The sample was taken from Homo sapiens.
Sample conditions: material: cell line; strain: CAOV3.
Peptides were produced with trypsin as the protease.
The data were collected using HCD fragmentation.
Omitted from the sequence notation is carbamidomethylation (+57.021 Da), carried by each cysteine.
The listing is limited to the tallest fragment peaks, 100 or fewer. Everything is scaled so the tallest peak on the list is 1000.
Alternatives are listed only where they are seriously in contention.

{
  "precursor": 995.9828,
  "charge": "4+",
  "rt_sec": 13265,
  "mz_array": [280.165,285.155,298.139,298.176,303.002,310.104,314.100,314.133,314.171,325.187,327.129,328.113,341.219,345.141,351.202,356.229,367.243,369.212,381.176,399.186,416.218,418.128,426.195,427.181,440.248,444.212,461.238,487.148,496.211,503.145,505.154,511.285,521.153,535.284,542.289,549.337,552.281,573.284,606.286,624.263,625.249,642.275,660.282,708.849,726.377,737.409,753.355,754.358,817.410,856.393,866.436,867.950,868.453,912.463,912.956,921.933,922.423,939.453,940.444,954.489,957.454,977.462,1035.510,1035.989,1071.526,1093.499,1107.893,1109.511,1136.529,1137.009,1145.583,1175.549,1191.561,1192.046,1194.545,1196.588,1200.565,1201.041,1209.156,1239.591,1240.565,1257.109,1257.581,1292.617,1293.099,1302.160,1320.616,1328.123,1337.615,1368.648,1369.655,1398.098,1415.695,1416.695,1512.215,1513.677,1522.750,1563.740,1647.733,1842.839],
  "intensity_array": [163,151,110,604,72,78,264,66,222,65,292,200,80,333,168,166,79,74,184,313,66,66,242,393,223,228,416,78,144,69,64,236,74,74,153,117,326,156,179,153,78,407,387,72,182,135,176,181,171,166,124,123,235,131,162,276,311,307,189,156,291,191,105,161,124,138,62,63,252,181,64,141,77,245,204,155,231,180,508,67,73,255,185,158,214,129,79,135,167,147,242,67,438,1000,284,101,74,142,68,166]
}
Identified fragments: 817.410: y7; 1337.615: y11; 1842.839: y16; 921.933: y16^2; 1035.989: y18^2; 1093.499: y19^2; 1137.009: y20^2; 1201.041: y21^2; 1257.581: y22^2; 1293.099: y23^2; 1107.893: y31^3; 345.141: b3; 444.212: b4; 660.282: b6; 856.393: b8; 957.454: b9; 1320.616: y11-NH3; 977.462: y17-H2O^2; 1192.046: y21-H2O^2; 327.129: b3-H2O; 328.113: b3-NH3; 426.195: b4-H2O; 427.181: b4-NH3; 642.275: b6-H2O; 939.453: b9-H2O; 940.444: b9-NH3; 1194.545: b12-H2O; 280.165: int(PVT-H2O); 298.176: int(PVT); 314.133: int(SEP); 369.212: int(VTPA); 440.248: int(PASLA); 511.285: int(PASLAA)
Peptide call: QDTVSEPVTPASLAALQSDVQ[Deamidated]PVGHDYVEEVRNDEGK 0.65 or QDTVSEPVTPASLAALQSDVQPVGHDYVEEVRN[Deamidated]DEGK 0.20
From protein: Zinc finger RNA-binding protein (ZFR, Q96KR1)
Taxon: Homo sapiens